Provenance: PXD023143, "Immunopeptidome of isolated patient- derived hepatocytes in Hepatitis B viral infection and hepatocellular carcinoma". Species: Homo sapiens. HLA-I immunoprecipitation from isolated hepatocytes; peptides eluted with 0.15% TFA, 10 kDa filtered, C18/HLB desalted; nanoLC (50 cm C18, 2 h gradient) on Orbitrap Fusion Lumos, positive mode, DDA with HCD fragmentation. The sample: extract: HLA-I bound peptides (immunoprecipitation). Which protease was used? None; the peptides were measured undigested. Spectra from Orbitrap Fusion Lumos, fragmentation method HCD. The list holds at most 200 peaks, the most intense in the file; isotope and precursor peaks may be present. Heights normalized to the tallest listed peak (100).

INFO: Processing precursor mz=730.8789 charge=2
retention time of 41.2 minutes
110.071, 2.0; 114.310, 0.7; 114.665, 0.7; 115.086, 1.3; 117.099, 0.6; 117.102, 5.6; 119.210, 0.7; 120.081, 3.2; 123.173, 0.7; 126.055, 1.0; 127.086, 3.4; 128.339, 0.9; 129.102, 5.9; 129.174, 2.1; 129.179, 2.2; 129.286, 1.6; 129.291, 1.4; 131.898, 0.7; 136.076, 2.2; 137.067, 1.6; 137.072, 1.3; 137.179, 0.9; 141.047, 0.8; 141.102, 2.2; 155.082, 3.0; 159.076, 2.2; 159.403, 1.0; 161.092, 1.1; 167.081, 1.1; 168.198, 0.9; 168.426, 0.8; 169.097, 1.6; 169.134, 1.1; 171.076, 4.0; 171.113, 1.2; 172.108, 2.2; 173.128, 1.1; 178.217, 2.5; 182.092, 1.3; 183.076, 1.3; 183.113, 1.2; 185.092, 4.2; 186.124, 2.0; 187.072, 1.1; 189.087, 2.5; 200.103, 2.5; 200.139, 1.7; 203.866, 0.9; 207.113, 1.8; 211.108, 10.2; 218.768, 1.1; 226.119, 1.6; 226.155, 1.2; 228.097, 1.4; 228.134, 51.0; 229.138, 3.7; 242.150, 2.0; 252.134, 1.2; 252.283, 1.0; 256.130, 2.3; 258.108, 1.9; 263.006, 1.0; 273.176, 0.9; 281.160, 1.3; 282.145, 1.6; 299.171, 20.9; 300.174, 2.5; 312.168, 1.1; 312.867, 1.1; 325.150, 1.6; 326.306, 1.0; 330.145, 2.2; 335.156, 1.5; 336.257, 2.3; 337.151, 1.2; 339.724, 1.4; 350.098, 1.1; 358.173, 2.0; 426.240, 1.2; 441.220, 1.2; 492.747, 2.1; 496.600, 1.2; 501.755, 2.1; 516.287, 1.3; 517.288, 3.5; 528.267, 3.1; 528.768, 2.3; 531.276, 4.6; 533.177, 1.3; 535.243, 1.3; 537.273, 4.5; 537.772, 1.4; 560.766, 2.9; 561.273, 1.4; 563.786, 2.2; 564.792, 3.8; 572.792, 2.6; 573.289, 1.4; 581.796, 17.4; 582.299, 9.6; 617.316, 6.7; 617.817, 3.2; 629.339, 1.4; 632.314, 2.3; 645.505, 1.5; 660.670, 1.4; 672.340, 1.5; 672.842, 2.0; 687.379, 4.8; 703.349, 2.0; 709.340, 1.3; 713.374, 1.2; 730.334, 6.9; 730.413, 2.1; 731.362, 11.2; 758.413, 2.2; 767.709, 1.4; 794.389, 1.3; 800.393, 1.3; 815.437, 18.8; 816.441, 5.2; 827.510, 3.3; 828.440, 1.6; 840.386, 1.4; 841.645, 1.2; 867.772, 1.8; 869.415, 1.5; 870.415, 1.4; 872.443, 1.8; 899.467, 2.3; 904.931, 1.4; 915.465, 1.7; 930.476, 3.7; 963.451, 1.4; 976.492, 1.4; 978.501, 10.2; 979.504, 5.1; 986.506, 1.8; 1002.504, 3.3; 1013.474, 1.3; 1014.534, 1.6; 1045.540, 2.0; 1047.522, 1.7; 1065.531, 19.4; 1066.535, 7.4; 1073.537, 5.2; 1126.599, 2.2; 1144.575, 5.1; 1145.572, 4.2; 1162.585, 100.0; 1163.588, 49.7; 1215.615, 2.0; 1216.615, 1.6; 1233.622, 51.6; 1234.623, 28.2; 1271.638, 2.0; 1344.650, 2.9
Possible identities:
- VQAPSYGARPVSSAA (very strong, 99%)
Calculated monoisotopic mass: 1459.7419 Da
Backbone bonds with an ion: 10 of 14
Protein match: Keratin, type I cytoskeletal 18 (KRT18, P05783)
Order taken from the database: V1-Q2, P10-V11
Assigned peaks:
161.092  y(2)
335.156  y(4)
531.276  y(6)
687.379  y(7)
758.413  y(8)
815.437  y(9)
978.501  y(10)
1065.531  y(11)
1162.585  y(12)
581.796  y(12)^2
1233.622  y(13)
617.316  y(13)^2
228.134  b(2)
299.171  b(3)
930.476  b(9)
1126.599  b(11)
1047.522  y(11)-H2O
1144.575  y(12)-H2O
572.792  y(12)-H2O^2
1215.615  y(13)-H2O
1344.650  y(14)-NH3
672.340  y(14)-H2O^2
211.108  b(2)-NH3
281.160  b(3)-H2O
282.145  b(3)-NH3
200.139  a(2)
141.102  AP-CO internal
159.076  SA internal
167.081  PS-H2O internal
169.097  AP internal
172.108  QA-CO internal
185.092  PS internal
200.103  QA internal
256.130  APS internal
632.314  PSYGAR internal
136.076  immonium Y
229.138  b(2) 13C
300.174  b(3) 13C
573.289  y(12)-H2O^2 13C
582.299  y(12)^2 13C
617.817  y(13)^2 13C
672.842  y(14)-H2O^2 13C
816.441  y(9) 13C
979.504  y(10) 13C
1066.535  y(11) 13C
1145.572  y(12)-H2O 13C
1163.588  y(12) 13C
1216.615  y(13)-H2O 13C
1234.623  y(13) 13C